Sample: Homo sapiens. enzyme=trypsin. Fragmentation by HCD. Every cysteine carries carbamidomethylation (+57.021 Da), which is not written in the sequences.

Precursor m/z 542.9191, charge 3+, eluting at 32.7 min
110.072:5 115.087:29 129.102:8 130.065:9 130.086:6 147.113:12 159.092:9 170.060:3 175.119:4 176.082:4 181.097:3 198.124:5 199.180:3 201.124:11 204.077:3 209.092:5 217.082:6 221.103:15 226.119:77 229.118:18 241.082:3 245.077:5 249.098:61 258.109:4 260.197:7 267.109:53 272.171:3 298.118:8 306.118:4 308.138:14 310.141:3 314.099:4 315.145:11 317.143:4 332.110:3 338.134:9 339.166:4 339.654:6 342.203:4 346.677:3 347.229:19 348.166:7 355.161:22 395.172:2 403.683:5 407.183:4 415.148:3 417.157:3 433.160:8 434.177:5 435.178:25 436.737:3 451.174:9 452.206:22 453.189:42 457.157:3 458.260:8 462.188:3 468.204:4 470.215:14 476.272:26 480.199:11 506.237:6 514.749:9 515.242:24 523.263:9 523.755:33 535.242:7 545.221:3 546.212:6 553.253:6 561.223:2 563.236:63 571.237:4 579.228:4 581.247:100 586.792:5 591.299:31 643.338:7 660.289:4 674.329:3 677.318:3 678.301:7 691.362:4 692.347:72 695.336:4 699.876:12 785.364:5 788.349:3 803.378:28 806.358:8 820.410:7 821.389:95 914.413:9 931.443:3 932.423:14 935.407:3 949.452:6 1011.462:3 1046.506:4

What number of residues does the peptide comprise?
13 residues.

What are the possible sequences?
- EHWQPQETN(+0.98)ESLK	very high

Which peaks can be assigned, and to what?
y(1) at 147.113, y(2) at 260.197, y(3) at 347.229, y(4) at 476.272, y(5) at 591.299, y(6) at 692.347, y(6)^2 at 346.677, y(7) at 821.389, y(8) at 949.452, y(9) at 1046.506, y(9)^2 at 523.755, b(2) at 267.109, b(3) at 453.189, b(4) at 581.247, b(5) at 678.301, b(5)^2 at 339.654, b(6) at 806.358, b(6)^2 at 403.683, b(7) at 935.407, b(7)^2 at 468.204, y(1)-18 at 129.102, y(1)-17 at 130.086, y(4)-18 at 458.260, y(6)-18 at 674.329, y(7)-18 at 803.378, y(8)-18 at 931.443, y(8)-17 at 932.423, y(9)-18^2 at 514.749, y(9)-17^2 at 515.242, b(2)-18 at 249.098, b(3)-18 at 435.178, b(4)-18 at 563.236, b(5)-18 at 660.289, b(6)-18 at 788.349, b(6)-17^2 at 395.172, a(4) at 553.253, int(QP-28) at 198.124, int(SL) at 201.124, int(TN(+0.98)) at 217.082, int(QP) at 226.119, int(N(+0.98)E) at 245.077, int(QE) at 258.109, int(N(+0.98)ES-18) at 314.099, int(WQ) at 315.145, int(N(+0.98)ES) at 332.110, int(PQE) at 355.161, int(TN(+0.98)ES) at 433.160, int(HWQ) at 452.206, int(PQETN(+0.98)) at 571.237, imm. H at 110.072, imm. W at 159.092